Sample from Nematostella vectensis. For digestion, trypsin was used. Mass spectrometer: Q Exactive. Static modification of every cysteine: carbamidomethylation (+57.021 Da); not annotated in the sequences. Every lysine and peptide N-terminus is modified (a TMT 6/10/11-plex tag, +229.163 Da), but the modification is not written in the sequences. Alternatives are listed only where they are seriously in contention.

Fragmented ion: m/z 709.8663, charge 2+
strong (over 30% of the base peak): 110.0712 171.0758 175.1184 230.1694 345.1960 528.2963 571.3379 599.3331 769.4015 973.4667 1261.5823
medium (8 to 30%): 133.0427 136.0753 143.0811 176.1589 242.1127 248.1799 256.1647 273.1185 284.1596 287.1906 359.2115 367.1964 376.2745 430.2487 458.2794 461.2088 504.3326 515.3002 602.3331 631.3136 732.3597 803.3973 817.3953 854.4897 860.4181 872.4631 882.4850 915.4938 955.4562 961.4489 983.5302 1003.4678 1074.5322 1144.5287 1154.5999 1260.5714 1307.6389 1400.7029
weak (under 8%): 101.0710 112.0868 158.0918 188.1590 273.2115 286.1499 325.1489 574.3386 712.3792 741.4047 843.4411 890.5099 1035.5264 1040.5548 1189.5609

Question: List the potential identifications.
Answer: DLGSPGSCIQR [near certain, 99%]

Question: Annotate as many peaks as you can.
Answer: 175.12 [y1+], 230.17 [intact tag], 345.20 [b1+], 1074.53 [y10+], 602.33 [b4+], 817.40 [y7+], 961.45 [y9+], 458.28 [b2+], 1003.47 [b8+], 133.04 [imm C(cam)], 515.30 [b3+], 158.09 [y1-NH3+], 843.44 [b7+], 286.15 [y2-NH3+], 574.34 [a4+], 112.09 [imm R-NH3], 101.07 [imm Q]

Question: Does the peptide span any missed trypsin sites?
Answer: None present.